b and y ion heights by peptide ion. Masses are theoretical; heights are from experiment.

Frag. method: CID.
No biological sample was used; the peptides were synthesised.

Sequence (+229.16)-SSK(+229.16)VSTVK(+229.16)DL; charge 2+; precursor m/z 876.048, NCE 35
604.387|5 = y3
674.434|2 = y8²⁺
703.455|2 = y4
717.950|4 = y9²⁺
752.987|16 = b8²⁺
761.492|10 = b3
804.503|3 = y5
810.500|100 = b9²⁺
860.561|5 = b4
891.535|5 = y6
947.593|2 = b5
990.603|4 = y7
1048.640|2 = b6
1147.709|4 = b7
1347.861|2 = y8

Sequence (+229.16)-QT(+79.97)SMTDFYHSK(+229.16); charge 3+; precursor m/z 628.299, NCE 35
300.687|41 = y3²⁺
358.229|4 = b1
376.276|27 = y1
382.219|8 = y4²⁺
455.753|53 = y5²⁺
463.308|82 = y2
513.266|7 = y6²⁺
539.243|14 = b2
563.790|19 = y7²⁺
600.367|92 = y3
672.826|100 = y9²⁺
710.794|27 = b9²⁺
754.310|14 = b10²⁺
757.315|5 = b4
763.430|12 = y4
858.363|2 = b5
910.498|3 = y5
973.390|33 = b6
1025.525|3 = y6
1120.458|13 = b7
1283.522|12 = b8

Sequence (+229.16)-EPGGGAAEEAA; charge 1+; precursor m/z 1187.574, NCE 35
359.213|6 = b1
456.266|1 = b2
513.287|3 = b3
570.308|4 = b4
627.330|6 = b5
675.294|1 = y8
698.367|15 = b6
769.404|18 = b7
829.369|100 = y10
898.447|38 = b8
1027.489|61 = b9
1098.526|48 = b10

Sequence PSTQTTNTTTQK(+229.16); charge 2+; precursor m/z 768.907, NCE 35
286.140|2 = b3
376.276|57 = y1
414.198|21 = b4
461.264|3 = y6²⁺
504.334|42 = y2
511.788|2 = y7²⁺
515.246|9 = b5
562.311|7 = y8²⁺
605.382|76 = y3
616.294|11 = b6
626.341|8 = y9²⁺
676.865|25 = y10²⁺
706.430|100 = y4
720.381|7 = y11²⁺
730.337|31 = b7
807.477|78 = y5
831.384|9 = b8
921.520|81 = y6
932.432|5 = b9
1022.568|80 = y7
1033.480|3 = b10
1123.616|64 = y8
1161.538|11 = b11
1251.674|11 = y9
1352.722|3 = y10

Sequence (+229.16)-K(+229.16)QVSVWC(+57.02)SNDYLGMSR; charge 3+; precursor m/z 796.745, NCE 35
294.218|3 = b1²⁺
358.247|13 = b2²⁺
393.191|15 = y3
407.781|20 = b3²⁺
450.213|15 = y4
451.297|55 = b4²⁺
478.219|2 = y8²⁺
500.831|42 = b5²⁺
563.297|10 = y5
587.428|5 = b1
593.871|30 = b6²⁺
673.886|30 = b7²⁺
694.790|2 = y11²⁺
715.487|5 = b2
717.402|10 = b8²⁺
726.360|58 = y6
744.324|3 = y12²⁺
814.555|7 = b3
831.937|100 = b10²⁺
841.387|8 = y7
901.587|10 = b4
913.469|23 = b11²⁺
955.430|13 = y8
970.011|17 = b12²⁺
998.522|17 = b13²⁺
1000.656|15 = b5
1042.462|30 = y9
1064.042|5 = b14²⁺
1107.558|17 = b15²⁺
1186.735|8 = b6
1202.493|23 = y10
1388.572|20 = y11
1433.797|2 = b8
1487.641|5 = y12
1574.673|7 = y13

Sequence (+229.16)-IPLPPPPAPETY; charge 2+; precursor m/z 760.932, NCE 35
283.129|3 = y2
343.254|7 = b1
509.224|58 = y4
553.391|48 = b3
650.444|7 = b4
677.314|2 = y6
747.497|2 = b5
774.367|4 = y7
844.549|1 = b6
871.420|7 = y8
968.472|43 = y9
1012.639|100 = b8
1178.609|8 = y11
1238.735|3 = b10

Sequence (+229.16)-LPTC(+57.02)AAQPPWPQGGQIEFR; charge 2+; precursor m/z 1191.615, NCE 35
343.254|3 = b1
541.355|2 = b3
701.385|4 = b4
706.359|4 = y12²⁺
749.394|2 = y6
772.422|8 = b5
806.416|4 = y7
843.460|15 = b6
934.474|1 = y8
971.518|67 = b7
1020.491|3 = y18²⁺
1031.527|33 = y9
1068.571|2 = b8
1217.606|4 = y10
1314.659|9 = y11
1351.703|11 = b10
1411.712|100 = y12
1539.770|5 = y13
1576.814|1 = b12
1610.807|5 = y14
1681.844|3 = y15
1841.875|1 = y16